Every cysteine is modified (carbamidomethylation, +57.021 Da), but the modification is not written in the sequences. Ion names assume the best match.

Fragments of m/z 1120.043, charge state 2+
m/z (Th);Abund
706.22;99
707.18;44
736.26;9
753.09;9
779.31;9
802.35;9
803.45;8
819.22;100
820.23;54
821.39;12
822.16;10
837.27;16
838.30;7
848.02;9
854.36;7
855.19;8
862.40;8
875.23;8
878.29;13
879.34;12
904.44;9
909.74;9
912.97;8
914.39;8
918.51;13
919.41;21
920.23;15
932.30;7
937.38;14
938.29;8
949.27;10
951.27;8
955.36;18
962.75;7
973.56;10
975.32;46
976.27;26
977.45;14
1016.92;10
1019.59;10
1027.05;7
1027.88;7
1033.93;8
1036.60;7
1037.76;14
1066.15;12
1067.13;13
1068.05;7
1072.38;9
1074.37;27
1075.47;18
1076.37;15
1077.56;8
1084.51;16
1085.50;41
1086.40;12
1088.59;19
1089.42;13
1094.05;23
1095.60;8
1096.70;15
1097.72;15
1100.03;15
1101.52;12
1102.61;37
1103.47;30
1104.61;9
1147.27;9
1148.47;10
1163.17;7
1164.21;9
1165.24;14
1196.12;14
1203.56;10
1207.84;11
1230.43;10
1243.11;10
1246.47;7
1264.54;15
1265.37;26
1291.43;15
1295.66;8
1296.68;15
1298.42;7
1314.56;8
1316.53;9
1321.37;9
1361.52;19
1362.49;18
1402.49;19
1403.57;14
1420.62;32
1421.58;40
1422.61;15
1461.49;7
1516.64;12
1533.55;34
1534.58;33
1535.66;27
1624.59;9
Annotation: 706.22 -> y6, 819.22 -> y7, 975.32 -> y9, 1074.37 -> y10, 1203.56 -> y11, 1361.52 -> y13, 779.31 -> b7, 878.29 -> b8, 949.27 -> b9, 1264.54 -> b12, 1420.62 -> b14, 1533.55 -> b15, 932.30 -> b9-17, 1246.47 -> b12-18, 1516.64 -> b15-17, 707.18 -> y6 M+1, 820.23 -> y7 M+1, 976.27 -> y9 M+1, 1075.47 -> y10 M+1, 1362.49 -> y13 M+1, 1534.58 -> b15 M+1
Peptide matches:
  TSDNVVYVASEVGVLPMDESK | 0.99
PTMs: none; Elemental formula: C96H155N23O36S; Monoisotopic mass: 2238.0726 Da; Cleavages seen: 8 of 20; Order not fixed by the main ion series: T1-Y7, G13-V14, P16-K21

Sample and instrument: Peptides were generated by digestion with trypsin. Fragmentation | CID. Fragment tolerance: 0.5 m/z.